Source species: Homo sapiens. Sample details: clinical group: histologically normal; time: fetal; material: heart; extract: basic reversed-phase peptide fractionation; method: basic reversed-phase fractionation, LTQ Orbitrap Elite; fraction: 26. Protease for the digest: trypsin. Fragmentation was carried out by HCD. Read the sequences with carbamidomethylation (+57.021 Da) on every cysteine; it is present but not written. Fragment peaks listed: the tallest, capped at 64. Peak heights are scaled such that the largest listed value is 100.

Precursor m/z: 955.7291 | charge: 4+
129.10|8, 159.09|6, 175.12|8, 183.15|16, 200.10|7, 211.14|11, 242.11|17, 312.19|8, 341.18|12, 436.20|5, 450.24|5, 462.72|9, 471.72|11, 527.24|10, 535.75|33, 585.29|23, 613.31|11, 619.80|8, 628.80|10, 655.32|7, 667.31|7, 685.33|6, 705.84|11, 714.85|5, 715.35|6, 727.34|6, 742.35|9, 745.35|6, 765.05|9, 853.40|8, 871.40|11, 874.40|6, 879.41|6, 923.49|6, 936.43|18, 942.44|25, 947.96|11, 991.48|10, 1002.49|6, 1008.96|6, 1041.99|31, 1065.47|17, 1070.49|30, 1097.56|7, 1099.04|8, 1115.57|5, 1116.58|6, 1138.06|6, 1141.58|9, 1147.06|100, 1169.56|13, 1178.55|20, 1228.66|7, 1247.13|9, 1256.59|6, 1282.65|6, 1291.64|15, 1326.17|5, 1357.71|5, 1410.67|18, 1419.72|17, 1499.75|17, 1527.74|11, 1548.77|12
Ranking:
1) ETSRPNWAQVSATVPITSCSVEKLIEGHEYQFR [0.99]
Molecular formula: C167H259N47O54S; Error: +4.9 ppm; Share of listed intensity explained: 85%; Source protein: Titin (TTN, Q8WZ42); Observed mass: 3818.887 Da; Order taken from the database: E1-N6, P15-I16, C19-V21, Q31-F32
Assignments: 159.09 -> immonium W, 175.12 -> y1, 183.15 -> internal PI-CO, 200.10 -> internal AQ, 211.14 -> internal PI, 312.19 -> internal PIT, 436.20 -> b7++, 450.24 -> y3, 462.72 -> b8-H2O++, 471.72 -> b8++, 527.24 -> b9-NH3++, 535.75 -> b9++, 585.29 -> b10++, 613.31 -> y4, 619.80 -> b11-H2O++, 628.80 -> b11++, 655.32 -> b12-H2O++, 667.31 -> b6-H2O, 685.33 -> b6, 705.84 -> b13-H2O++, 714.85 -> b13++, 715.35 -> b13++ isotope, 742.35 -> y5, 765.05 -> y19+++, 853.40 -> b7-H2O, 871.40 -> b7, 879.41 -> y6, 936.43 -> y7, 942.44 -> b8, 947.96 -> y15++, 991.48 -> y16++, 1041.99 -> y17++, 1065.47 -> y8, 1070.49 -> b9, 1138.06 -> y19-H2O++, 1147.06 -> y19++, 1169.56 -> b10, 1178.55 -> y9, 1247.13 -> y21++, 1256.59 -> b11, 1282.65 -> y22++, 1291.64 -> y10, 1326.17 -> y23++, 1410.67 -> b13-H2O, 1419.72 -> y11, 1499.75 -> a14, 1527.74 -> b14, 1548.77 -> y12